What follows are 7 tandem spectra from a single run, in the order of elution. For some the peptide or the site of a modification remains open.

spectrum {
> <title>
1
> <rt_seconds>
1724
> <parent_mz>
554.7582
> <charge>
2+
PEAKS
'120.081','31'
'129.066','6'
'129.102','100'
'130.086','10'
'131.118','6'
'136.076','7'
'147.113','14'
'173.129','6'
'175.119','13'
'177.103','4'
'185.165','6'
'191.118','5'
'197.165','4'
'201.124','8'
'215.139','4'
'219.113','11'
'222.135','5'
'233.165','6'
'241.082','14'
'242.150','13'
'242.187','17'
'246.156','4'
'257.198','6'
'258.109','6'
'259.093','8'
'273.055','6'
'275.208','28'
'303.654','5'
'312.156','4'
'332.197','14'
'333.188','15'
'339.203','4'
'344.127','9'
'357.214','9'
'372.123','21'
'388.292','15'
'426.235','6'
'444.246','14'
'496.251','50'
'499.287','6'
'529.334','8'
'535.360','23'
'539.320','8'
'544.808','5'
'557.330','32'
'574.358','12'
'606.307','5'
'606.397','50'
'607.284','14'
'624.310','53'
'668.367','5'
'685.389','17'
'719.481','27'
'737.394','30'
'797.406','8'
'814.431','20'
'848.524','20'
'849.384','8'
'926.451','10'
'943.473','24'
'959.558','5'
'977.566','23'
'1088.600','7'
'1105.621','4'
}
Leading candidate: C[+39.9949]EVLQYSAR
Reliability: 0.75
Lower-ranked matches: anything else 0.25
Labelled peaks:
ion	m/z
y1	175.119
y2	246.156
y3	333.188
y4	496.251
y5	624.310
y6	737.394
b2	273.055
b3	372.123
y5-NH3	607.284
y5-H2O++	303.654
a3	344.127
immonium Y	136.076

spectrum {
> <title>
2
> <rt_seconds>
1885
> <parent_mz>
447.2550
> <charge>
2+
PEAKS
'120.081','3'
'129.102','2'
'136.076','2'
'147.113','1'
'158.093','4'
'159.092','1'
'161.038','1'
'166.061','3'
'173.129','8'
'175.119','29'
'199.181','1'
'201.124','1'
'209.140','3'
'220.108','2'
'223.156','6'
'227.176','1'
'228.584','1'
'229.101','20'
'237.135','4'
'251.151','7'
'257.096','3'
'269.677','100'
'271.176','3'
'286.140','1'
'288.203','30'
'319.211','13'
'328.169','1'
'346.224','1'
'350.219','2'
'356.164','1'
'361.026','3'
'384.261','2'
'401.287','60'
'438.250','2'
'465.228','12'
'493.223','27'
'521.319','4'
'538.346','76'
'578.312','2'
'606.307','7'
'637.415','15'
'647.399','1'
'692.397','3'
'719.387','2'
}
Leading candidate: C[+39.9949]LVHILR
Reliability: 0.75
Lower-ranked matches: anything else 0.25
Labelled peaks:
ion	m/z
y1	175.119
y2	288.203
y3	401.287
y4	538.346
y4++	269.677
y5	637.415
y5++	319.211
b2	257.096
b3	356.164
b4	493.223
b5	606.307
b6	719.387
y1-NH3	158.093
y2-NH3	271.176
y3-NH3	384.261
y4-NH3	521.319
a2	229.101
a3	328.169
a4	465.228
a5	578.312
precursor-H2O++	438.250
internal IL-CO	199.181
internal VH-CO	209.140
internal HI-CO	223.156
internal IL	227.176
internal VH	237.135
internal HI	251.151
internal LVH	350.219

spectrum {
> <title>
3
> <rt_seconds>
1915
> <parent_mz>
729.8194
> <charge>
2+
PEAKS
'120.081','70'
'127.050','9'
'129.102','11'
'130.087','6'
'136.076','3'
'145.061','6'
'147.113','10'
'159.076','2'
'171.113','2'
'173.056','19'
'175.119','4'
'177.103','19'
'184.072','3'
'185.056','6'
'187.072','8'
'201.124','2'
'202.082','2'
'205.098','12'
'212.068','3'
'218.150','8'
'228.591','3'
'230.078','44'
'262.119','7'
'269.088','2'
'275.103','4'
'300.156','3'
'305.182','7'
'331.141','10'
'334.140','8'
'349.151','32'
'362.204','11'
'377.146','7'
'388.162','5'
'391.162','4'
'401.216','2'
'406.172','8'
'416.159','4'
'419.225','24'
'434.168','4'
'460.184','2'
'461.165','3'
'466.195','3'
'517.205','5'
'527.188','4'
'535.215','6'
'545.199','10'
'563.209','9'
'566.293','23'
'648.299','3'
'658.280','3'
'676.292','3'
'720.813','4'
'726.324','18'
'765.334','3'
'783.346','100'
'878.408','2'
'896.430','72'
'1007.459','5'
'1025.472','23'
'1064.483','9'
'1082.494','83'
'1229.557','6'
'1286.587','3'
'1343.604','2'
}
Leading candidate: N[+0.9840]GGFGELGC[+57.0215]FGGSAK
Reliability: 0.99
Lower-ranked matches: nothing close
Monoisotopic mass: 1457.6245 Da | Precursor error: -0.2 ppm | Backbone bonds with an ion: 14 of 14
Labelled peaks:
ion	m/z
y1	147.113
y2	218.150
y3	305.182
y4	362.204
y5	419.225
y6	566.293
y7	726.324
y8	783.346
y9	896.430
y10	1025.472
y11	1082.494
y12	1229.557
y13	1286.587
y14	1343.604
b2	173.056
b3	230.078
b4	377.146
b5	434.168
b6	563.209
b7	676.292
y1-H2O	129.102
y1-NH3	130.087
y2-NH3	201.124
y5-H2O	401.216
y8-H2O	765.334
y10-H2O	1007.459
y11-H2O	1064.483
b3-H2O	212.068
b5-H2O	416.159
b6-H2O	545.199
b7-H2O	658.280
a2	145.061
a3	202.082
a4	349.151
a5	406.172
a6	535.215
a7	648.299
precursor-H2O++	720.813
internal SA	159.076
internal LG	171.113
internal GF-CO	177.103
internal GE	187.072
internal GF	205.098
internal GGF	262.119
internal GEL	300.156
internal LGC[+57.0215]	331.141
internal FGE	334.140
internal GFGE	391.162
internal ELGC[+57.0215]	460.184
immonium F	120.081

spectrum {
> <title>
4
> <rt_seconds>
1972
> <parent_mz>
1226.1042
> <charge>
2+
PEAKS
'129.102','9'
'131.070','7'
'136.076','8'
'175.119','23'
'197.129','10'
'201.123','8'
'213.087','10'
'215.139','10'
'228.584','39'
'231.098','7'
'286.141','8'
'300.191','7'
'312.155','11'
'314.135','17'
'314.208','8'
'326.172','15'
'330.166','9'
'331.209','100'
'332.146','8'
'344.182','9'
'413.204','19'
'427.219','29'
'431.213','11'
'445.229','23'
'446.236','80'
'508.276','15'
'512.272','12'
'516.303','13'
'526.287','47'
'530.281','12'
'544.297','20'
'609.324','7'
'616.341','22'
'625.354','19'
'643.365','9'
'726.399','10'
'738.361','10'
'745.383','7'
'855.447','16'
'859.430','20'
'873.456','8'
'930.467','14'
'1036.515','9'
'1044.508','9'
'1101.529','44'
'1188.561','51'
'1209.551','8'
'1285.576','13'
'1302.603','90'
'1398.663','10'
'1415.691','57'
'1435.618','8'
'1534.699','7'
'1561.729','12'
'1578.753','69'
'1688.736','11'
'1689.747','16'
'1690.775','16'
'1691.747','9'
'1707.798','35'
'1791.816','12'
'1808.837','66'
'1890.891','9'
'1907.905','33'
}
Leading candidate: LTETVVTEYLNSGNANEAVN[+0.9840]GVR
Reliability: 0.99
Lower-ranked matches: nothing close
Monoisotopic mass: 2450.1925 Da | Precursor error: +0.5 ppm | Backbone bonds with an ion: 19 of 22
Labelled peaks:
ion	m/z
y1	175.119
y3	331.209
y4	446.236
y6	616.341
y7	745.383
y8	859.430
y9	930.467
y10	1044.508
y11	1101.529
y12	1188.561
y13	1302.603
y14	1415.691
y15	1578.753
y16	1707.798
y17	1808.837
y18	1907.905
b2	215.139
b3	344.182
b4	445.229
b5	544.297
b6	643.365
b8	873.456
b9	1036.515
y13-NH3	1285.576
y14-NH3	1398.663
y15-NH3	1561.729
y16-NH3	1690.775
y17-NH3	1791.816
y18-NH3	1890.891
b2-H2O	197.129
b3-H2O	326.172
b4-H2O	427.219
b5-H2O	526.287
b6-H2O	625.354
b7-H2O	726.399
b8-H2O	855.447
a5	516.303
internal TV	201.123
internal TE-H2O	213.087
internal TE	231.098
internal AVN[+0.9840]	286.141
internal TVV	300.191
internal ETV-H2O	312.155
internal TET-H2O	314.135
internal ETV	330.166
internal TET	332.146
internal TETV	431.213
immonium Y	136.076

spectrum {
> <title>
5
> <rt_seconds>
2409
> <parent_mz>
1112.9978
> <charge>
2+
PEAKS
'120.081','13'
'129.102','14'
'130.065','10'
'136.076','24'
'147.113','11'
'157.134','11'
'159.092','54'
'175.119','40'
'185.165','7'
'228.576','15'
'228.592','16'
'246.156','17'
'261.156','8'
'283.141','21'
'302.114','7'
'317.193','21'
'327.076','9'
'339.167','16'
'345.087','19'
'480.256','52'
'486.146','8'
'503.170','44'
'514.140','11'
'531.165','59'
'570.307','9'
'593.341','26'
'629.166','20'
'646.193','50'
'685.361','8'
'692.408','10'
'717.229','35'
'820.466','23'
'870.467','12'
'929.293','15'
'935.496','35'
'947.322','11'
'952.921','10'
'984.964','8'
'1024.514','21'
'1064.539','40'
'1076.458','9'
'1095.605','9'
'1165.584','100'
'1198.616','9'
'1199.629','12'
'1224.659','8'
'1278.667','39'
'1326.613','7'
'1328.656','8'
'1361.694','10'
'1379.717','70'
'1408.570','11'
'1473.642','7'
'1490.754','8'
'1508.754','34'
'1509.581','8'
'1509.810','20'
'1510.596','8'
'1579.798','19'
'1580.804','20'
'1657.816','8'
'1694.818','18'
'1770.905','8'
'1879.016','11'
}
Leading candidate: C[+57.0215]SN[-17.0265]WDAETLTEDQVIYAAR
Reliability: 0.75
Lower-ranked matches: anything else 0.25
Labelled peaks:
ion	m/z
y1	175.119
y2	246.156
y3	317.193
y4	480.256
y5	593.341
y6	692.408
y7	820.466
y8	935.496
y9	1064.539
y10	1165.584
y11	1278.667
y12	1379.717
y13	1508.754
y14	1579.798
y15	1694.818
b3	345.087
b4	531.165
b5	646.193
b6	717.229
b8	947.322
y12-H2O	1361.694
y13-H2O	1490.754
b3-H2O	327.076
b4-NH3	514.140
b5-NH3	629.166
a4	503.170
internal WD	302.114
immonium Y	136.076
immonium W	159.092
y14 isotope	1580.804

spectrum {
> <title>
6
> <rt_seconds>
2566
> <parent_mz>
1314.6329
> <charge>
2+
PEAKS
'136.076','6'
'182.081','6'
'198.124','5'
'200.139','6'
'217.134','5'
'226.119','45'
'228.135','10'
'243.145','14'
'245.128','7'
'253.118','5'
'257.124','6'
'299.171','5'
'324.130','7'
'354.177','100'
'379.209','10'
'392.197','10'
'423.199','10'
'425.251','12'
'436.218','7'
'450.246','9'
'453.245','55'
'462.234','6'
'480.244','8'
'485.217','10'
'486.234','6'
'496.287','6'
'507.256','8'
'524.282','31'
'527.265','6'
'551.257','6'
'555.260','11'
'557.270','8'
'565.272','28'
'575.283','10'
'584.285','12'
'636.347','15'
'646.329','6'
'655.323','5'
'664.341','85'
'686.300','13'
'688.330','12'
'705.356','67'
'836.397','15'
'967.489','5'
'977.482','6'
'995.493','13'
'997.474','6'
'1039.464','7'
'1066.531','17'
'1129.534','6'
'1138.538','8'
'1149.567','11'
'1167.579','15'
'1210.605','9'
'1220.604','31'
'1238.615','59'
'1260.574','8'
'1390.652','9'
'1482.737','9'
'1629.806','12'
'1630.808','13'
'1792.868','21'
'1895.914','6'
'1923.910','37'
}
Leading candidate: IQHADVPSFATAPFFYMPQQVAY
Reliability: 0.99
Lower-ranked matches: nothing close
Monoisotopic mass: 2627.2519 Da | Precursor error: -0.2 ppm | Backbone bonds with an ion: 15 of 22 | Peptide ends: one end was not made by the enzyme
Labelled peaks:
ion	m/z
y1	182.081
y2	253.118
y4	480.244
y6	705.356
y7	836.397
y11	1390.652
b3	379.209
b4	450.246
b5	565.272
b6	664.341
b9	995.493
b10	1066.531
b11	1167.579
b12	1238.615
b14	1482.737
b15	1629.806
b16	1792.868
b17	1923.910
y4-H2O	462.234
y6-NH3	688.330
b6-H2O	646.329
b9-H2O	977.482
b11-H2O	1149.567
b11-H2O++	575.283
b12-H2O	1220.604
a6	636.347
a17	1895.914
internal PQ-CO	198.124
internal QV-CO	200.139
internal PF-CO	217.134
internal PQ	226.119
internal QV	228.135
internal PF	245.128
internal QQ	257.124
internal QVA	299.171
internal HAD	324.130
internal PQQ	354.177
internal PFF	392.197
internal HADV	423.199
internal PQQV	453.245
internal MPQQ	485.217
internal PQQVA	524.282
internal PFFY	555.260
internal PFFYM	686.300
immonium Y	136.076
b15 isotope	1630.808

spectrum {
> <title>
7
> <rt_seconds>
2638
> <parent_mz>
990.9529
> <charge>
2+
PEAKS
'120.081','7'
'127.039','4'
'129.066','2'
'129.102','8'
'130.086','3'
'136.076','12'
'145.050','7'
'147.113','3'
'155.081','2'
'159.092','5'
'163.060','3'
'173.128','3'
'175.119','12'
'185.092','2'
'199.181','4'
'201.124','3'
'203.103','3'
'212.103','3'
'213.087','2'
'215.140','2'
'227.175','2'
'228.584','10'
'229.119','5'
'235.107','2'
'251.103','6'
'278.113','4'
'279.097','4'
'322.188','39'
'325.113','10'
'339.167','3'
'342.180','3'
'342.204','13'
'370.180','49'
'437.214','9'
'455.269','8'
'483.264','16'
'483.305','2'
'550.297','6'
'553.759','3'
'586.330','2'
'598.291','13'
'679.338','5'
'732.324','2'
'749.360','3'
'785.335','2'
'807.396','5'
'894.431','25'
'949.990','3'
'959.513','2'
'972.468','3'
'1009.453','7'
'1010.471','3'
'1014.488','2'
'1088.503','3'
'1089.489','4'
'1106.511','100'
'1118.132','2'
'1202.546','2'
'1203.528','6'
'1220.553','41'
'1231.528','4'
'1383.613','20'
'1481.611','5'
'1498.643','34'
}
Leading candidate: C[+39.9949]LLIDYNPDSQELDFR
Reliability: 0.70
Lower-ranked matches: anything else 0.30
Labelled peaks:
ion	m/z
y1	175.119
y2	322.188
y3	437.214
y4	550.297
y5	679.338
y6	807.396
y7	894.431
y8	1009.453
y9	1106.511
y9++	553.759
y10	1220.553
y11	1383.613
y12	1498.643
b3	370.180
b4	483.264
b5	598.291
y9-H2O	1088.503
y9-NH3	1089.489
y10-H2O	1202.546
y10-NH3	1203.528
y12-NH3	1481.611
a4	455.269
internal PD-CO	185.092
internal LL-CO	199.181
internal ID-CO	201.124
internal NP	212.103
internal PD	213.087
internal LL	227.175
internal ID	229.119
internal DY-CO	251.103
internal YN	278.113
internal DY	279.097
internal LID	342.204
immonium F	120.081
immonium Y	136.076

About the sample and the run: Biological source: Homo sapiens. Arsenite-induced stress granules enriched by mild lysis and differential centrifugation, immunoprecipitated via GFP-G3BP1 on magnetic beads; on-bead reduction, alkylation, digestion, desalting; LC-MS/MS on Orbitrap Exploris 480, positive ESI. Experimental condition: material: stress granule immunoprecipitate; genotype: FUS P525L; treatment: anti-GFP pull-down (GFP-G3BP1); stress: sodium arsenite 0.5 mM. The enzyme used for digestion was trypsin. Which instrument and fragmentation? Orbitrap Exploris 480 and HCD.